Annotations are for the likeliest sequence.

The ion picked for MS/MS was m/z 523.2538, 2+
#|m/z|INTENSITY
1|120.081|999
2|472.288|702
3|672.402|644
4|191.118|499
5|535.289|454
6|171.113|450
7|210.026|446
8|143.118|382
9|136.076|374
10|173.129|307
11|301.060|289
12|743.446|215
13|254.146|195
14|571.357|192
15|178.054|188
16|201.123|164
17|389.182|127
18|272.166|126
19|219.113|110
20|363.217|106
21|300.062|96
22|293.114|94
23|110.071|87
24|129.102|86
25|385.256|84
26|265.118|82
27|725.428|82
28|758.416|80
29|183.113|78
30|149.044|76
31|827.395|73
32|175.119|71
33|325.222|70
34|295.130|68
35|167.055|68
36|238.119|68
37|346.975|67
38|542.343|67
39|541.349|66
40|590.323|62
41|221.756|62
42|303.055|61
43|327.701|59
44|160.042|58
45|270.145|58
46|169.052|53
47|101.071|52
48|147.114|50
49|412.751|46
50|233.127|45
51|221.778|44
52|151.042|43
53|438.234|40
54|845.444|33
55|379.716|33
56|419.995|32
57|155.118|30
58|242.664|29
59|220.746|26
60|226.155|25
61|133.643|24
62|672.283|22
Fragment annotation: y1 at 147.114 | y3 at 438.234 | y4 at 535.289 | y6 at 827.395 | b2 at 219.113 | y1-H2O at 129.102 | a2 at 191.118 | int PYQ at 389.182 | imm Q at 101.071 | imm F at 120.081 | imm Y at 136.076
Putative peptide: AFYEPYQK - strong, 85%
Modified residues: none
Cleavages seen: 4 of 7
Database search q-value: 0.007
Order taken from the database: A1-F2, Y3-E4, Y6-Q7

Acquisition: The peptides come from proteins digested with trypsin. The experiment used Orbitrap Fusion as its mass spectrometer. Where isotope peaks gave a fragment's charge, it was converted to its singly charged m/z.